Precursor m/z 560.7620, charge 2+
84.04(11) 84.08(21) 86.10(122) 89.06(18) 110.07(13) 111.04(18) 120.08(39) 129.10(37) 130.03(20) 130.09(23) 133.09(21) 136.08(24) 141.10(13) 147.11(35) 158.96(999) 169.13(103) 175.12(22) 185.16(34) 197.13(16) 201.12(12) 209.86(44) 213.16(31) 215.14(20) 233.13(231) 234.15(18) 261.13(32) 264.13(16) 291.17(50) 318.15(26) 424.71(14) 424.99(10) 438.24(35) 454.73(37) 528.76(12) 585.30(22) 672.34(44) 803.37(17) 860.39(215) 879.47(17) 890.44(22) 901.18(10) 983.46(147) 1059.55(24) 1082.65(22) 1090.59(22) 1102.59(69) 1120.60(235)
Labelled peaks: immonium K-NH3 = 84.08, immonium L/I = 86.10, immonium F = 120.08, y1-H2O = 129.10, y1-NH3 = 130.09, y1 = 147.11, b2-CH4SO = 197.13, a2 = 233.13, y2 = 234.15, b2 = 261.13, y3 = 291.17, b3 = 318.15, y4 = 438.24, precursor-CH4SO++ = 528.76, y5 = 585.30, y6 = 672.34, y7 = 803.37, y8 = 860.39
Peptide: M(ox)IGMSFFGSK
Assignment confidence: 99%
Mods: oxidation on M1
Calculated mass: 1119.5093 Da
Error: +0.1 ppm
Intensity explained: 33%
Backbone bonds with an ion: 8 of 9
Protein's organism: Nitrososphaera viennensis

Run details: Organism of origin: Nitrososphaera viennensis EN76. Recorded for this sample: strain: EN76; material: membrane fraction; medium: freshwater medium with ammonium chloride and pyruvate; setting: continuous bioreactor culture; extract: n-dodecyl-beta-D-maltoside solubilised membrane proteins, gel bands. The digest was prepared with trypsin. For these measurements the instrument was Q Exactive HF. The peak lists were processed by MaxQuant, which moves fragments of known charge to their 1+ m/z.